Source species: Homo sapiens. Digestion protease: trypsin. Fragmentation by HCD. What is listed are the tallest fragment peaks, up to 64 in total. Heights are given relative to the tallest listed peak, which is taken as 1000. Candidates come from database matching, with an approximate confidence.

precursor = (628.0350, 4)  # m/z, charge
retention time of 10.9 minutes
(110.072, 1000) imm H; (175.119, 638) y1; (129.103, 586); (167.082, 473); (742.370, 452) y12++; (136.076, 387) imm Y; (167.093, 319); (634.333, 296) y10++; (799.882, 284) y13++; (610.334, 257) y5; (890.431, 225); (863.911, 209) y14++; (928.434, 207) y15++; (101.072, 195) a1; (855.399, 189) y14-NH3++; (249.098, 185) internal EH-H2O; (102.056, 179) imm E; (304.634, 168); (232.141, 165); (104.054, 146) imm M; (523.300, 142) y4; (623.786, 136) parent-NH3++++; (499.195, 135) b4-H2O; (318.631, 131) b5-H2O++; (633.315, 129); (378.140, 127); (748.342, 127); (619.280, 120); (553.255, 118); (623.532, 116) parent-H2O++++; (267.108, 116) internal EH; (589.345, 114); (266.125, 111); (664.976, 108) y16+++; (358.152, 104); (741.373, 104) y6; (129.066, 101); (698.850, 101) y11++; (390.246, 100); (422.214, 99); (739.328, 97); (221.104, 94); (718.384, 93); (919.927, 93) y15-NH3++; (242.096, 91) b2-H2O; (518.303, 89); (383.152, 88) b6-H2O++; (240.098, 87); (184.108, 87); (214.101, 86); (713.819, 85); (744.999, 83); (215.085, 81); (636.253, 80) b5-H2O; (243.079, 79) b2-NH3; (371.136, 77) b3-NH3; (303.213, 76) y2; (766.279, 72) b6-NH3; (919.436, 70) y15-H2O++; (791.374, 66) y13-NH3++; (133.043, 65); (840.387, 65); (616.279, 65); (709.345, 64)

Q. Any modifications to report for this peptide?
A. The answer is no.

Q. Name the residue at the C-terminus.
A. Arginine, written R.

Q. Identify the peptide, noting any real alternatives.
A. {"QMQEHEQDSELREQMSGYKR": "99%"}

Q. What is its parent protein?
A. Serine/threonine-protein kinase TAO1 (TAOK1, Q7L7X3), residues 450 to 469.